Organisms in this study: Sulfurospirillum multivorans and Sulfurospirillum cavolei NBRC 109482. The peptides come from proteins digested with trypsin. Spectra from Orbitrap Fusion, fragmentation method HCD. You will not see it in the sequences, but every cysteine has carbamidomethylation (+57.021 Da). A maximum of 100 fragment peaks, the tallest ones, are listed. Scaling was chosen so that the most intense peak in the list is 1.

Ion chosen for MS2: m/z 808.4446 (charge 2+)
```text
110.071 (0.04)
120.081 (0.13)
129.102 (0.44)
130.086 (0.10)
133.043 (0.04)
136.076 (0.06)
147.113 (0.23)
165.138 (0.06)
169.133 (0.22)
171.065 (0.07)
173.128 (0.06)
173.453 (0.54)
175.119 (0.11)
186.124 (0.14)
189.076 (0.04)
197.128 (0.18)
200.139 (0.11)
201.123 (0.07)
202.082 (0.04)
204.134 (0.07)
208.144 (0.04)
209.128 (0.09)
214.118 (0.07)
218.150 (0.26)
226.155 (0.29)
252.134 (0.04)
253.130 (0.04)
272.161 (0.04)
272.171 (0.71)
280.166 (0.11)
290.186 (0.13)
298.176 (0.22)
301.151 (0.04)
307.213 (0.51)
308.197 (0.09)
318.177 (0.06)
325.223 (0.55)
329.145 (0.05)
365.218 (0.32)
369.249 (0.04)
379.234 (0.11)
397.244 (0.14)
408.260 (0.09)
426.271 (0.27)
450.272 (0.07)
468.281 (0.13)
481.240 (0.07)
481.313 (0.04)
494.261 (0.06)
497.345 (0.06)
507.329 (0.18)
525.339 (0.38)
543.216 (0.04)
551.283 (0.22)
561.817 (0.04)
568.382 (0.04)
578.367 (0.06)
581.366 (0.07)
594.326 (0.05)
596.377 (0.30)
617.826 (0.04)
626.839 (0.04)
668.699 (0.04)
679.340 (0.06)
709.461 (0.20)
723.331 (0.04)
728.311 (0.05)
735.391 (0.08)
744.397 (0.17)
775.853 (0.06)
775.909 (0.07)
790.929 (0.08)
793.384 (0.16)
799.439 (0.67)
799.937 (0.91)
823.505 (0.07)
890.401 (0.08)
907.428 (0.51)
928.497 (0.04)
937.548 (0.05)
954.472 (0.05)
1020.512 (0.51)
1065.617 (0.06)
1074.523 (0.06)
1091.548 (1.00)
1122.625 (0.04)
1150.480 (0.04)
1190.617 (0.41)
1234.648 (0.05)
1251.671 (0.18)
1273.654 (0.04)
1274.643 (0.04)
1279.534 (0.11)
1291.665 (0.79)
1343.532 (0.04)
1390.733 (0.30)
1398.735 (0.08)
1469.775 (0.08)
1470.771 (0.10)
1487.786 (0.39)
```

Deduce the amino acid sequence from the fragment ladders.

A neutral mass of 1614.875 Da follows from the precursor at m/z 808.4446 with charge 2+.

Beginning at water plus a proton (19.018), read the y ions from the C-terminus:
y1 147.113: +128.095 = K
y2 218.150: +71.037 = A
y3 365.218: +147.068 = F
y4 494.261: +129.043 = E
y5 551.283: +57.022 = G
y6 679.340: +128.057 = Q
y7 793.384: +114.044 = N
y8 907.428: +114.044 = N
y9 1020.512: +113.084 = L/I
y10 1091.548: +71.036 = A
y11 1190.617: +99.069 = V
y12 1291.665: +101.048 = T
y13 1390.733: +99.068 = V
y14 1487.786: +97.053 = P
The gap from the last y ion to the whole peptide (MH+) is 128.10, which corresponds to K

From the N-terminus, the b series, with one proton (1.007) as its origin:
b2 226.155: +225.148 = a gap that could be K + P
b3 325.223: +99.068 = V
b4 426.271: +101.048 = T
b5 525.339: +99.068 = V
b6 596.377: +71.038 = A
b7 709.461: +113.084 = L/I
b8 823.505: +114.044 = N
b9 937.548: +114.043 = N
b11 1122.625: +185.077 = a gap that could be A + N, or G + Q
b12 1251.671: +129.046 = E
b13 1398.735: +147.064 = F
b14 1469.775: +71.040 = A
MH+ less water exceeds the last b ion by 128.10, corresponding to K

The peptide matched here is KPVTVAINNQGEFAK; its mass is calculated as 1614.873 Da. The mass differences alone cannot distinguish L from I.

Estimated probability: 0.99
Fragment assignments: 120.081 is imm. F, 129.102 is y1-H2O, 130.086 is y1-NH3, 147.113 is y1, 169.133 is int(PV-CO), 197.128 is int(PV), 200.139 is y2-H2O, 201.123 is y2-NH3, 208.144 is b2-H2O, 209.128 is b2-NH3, 218.150 is y2, 226.155 is b2, 272.161 is int(TVA), 280.166 is int(PVT-H2O), 298.176 is int(PVT), 307.213 is b3-H2O, 308.197 is b3-NH3, 325.223 is b3, 365.218 is y3, 397.244 is int(PVTV), 408.260 is b4-H2O, 426.271 is b4, 468.281 is int(PVTVA), 494.261 is y4, 497.345 is a5, 507.329 is b5-H2O, 525.339 is b5, 551.283 is y5, 561.817 is b11^2, 568.382 is a6, 578.367 is b6-H2O, 581.366 is int(PVTVAI), 596.377 is b6, 617.826 is b12-NH3^2, 679.340 is y6, 709.461 is b7, 735.391 is b14^2, 744.397 is y14^2, 793.384 is y7, 799.439 is precursor-H2O^2, 799.937 is precursor-NH3^2, 823.505 is b8, 890.401 is y8-NH3, 907.428 is y8, 937.548 is b9, 1020.512 is y9, 1074.523 is y10-NH3, 1091.548 is y10, 1122.625 is b11, 1190.617 is y11, 1234.648 is b12-NH3, 1251.671 is b12, 1273.654 is y12-H2O, 1274.643 is y12-NH3, 1291.665 is y12, 1390.733 is y13, 1398.735 is b13, 1469.775 is b14, 1470.771 is y14-NH3, 1487.786 is y14